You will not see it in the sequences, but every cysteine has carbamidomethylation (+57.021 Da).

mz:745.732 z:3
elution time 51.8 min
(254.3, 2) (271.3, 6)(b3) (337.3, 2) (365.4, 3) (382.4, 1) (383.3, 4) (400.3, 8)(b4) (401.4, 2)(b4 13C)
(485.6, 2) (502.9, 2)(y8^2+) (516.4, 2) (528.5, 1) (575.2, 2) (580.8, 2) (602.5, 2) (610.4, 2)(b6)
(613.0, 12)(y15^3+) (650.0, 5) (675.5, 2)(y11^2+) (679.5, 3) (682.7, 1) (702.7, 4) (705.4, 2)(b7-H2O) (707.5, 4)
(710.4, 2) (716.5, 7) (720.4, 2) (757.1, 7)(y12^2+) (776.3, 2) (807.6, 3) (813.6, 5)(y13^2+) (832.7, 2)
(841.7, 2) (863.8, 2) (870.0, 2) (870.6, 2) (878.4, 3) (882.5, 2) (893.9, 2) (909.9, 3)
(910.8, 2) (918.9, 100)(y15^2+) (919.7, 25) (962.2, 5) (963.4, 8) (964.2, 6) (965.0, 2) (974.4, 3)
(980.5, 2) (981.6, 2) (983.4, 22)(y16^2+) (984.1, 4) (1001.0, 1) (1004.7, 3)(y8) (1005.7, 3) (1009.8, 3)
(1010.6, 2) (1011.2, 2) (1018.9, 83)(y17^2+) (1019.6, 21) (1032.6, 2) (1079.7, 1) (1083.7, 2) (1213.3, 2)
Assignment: AQAEPLLYETDKGEVFLRR - 90%
Chemical formula: C100H159N27O31
Theoretical neutral mass: 2234.1695 Da
Matched intensity: 60%
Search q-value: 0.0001
Stretches of unproven order: A1-Q2, P5-L6, E9-D11, K12-R19

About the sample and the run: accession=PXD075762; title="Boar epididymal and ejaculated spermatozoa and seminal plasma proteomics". Biological source: Sus scrofa domesticus. Experimental condition: strain: Pietrain; material: epididymal spermatozoa; health: mature fertile; fraction: gel band 14; extract: SDS extraction, SDS-PAGE in-gel tryptic digest. The sample was digested using trypsin. The spectra come from LTQ Orbitrap Velos, and fragmentation was by CID. Low-resolution MS/MS; allow 0.5 m/z on fragment masses.